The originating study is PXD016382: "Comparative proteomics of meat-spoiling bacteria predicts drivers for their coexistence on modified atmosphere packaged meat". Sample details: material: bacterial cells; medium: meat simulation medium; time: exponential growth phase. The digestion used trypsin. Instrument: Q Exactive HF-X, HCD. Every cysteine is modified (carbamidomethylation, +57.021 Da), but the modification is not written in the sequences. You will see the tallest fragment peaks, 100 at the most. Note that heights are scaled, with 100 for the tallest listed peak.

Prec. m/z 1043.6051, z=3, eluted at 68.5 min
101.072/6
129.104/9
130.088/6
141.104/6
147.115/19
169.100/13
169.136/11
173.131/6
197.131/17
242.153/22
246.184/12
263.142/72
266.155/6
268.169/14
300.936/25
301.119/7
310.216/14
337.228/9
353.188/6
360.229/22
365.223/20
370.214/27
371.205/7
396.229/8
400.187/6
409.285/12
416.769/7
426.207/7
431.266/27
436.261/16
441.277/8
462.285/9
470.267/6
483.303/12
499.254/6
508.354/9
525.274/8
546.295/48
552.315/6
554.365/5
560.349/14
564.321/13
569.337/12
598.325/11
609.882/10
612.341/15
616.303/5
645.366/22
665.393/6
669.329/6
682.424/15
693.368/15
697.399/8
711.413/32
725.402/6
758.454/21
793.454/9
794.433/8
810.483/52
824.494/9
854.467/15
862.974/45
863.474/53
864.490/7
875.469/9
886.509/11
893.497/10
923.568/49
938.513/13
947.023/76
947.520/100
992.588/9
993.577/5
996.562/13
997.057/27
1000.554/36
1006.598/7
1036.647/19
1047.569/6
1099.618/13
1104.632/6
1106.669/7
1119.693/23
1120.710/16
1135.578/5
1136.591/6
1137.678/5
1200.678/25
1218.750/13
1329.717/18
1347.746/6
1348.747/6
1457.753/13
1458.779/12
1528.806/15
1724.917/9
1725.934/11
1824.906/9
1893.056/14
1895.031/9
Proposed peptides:
1. LQQIEVVILTVPAPVAQETVNQLVDANVK (prob. 0.99)
PTMs: none | Molecular formula: C140H238N36O44 | Calculated monoisotopic mass: 3127.7493 Da | Error: +14.1 ppm | Explained intensity: 71% | Backbone bonds with an ion: 24 of 28 | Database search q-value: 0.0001 | Source protein: Redox-sensing transcriptional repressor Rex (rex, A0AAW9JT97) | Precursor neutral mass: 3127.793 Da
Fragment annotation:
| m/z | ion |
|---|---|
| 947.520 | y18 2+ isotope |
| 947.023 | y18 2+ |
| 863.474 | y16 2+ isotope |
| 810.483 | b7 |
| 923.568 | b8 |
| 546.295 | y5 |
| 862.974 | y16 2+ |
| 1000.554 | y9 |
| 711.413 | b6 |
| 370.214 | b3 |
| 997.057 | y19 2+ isotope |
| 431.266 | y4 |
| 1200.678 | y11 |
| 1119.693 | b10-H2O |
| 360.229 | y3 |
| 242.153 | b2 |
| 645.366 | y6 |
| 758.454 | y7 |
| 365.223 | int. VPAP |
| 147.115 | y1 |
| 1036.647 | b9 |
| 1329.717 | y12 |
| 197.131 | int. VP |
| 436.261 | int. PAPVA |
| 854.467 | y16-NH3 2+ |
| 1528.806 | y14 |
| 612.341 | b5 |
| 268.169 | int. VPA |
| 1893.056 | y18 |
| 169.100 | int. PA |
| 996.562 | y19 2+ |
| 564.321 | int. PAPVAQ |
| 1099.618 | y10 |
| 1218.750 | b11-H2O |
| 938.513 | y18-NH3 2+ |
| 483.303 | b4 |
| 246.184 | y2 |
| 886.509 | y8 |
| 1725.934 | y16 isotope |
| 169.136 | int. VP-CO |
| 129.104 | y1-H2O |
| 793.454 | b7-NH3 |
| 1724.917 | y16 |
| 396.229 | int. PVAQ |
| 441.277 | int. IEVV |
| 525.274 | int. PVAQE |
| 301.119 | int. DAN |
| 141.104 | int. PA-CO |
| 130.088 | y1-NH3 |
| 266.155 | int. PAP |
| 470.267 | int. QIEV |
| 499.254 | int. QQIE |
| 101.072 | imm(Q) |
| 353.188 | b3-NH3 |
| 400.187 | int. VDAN |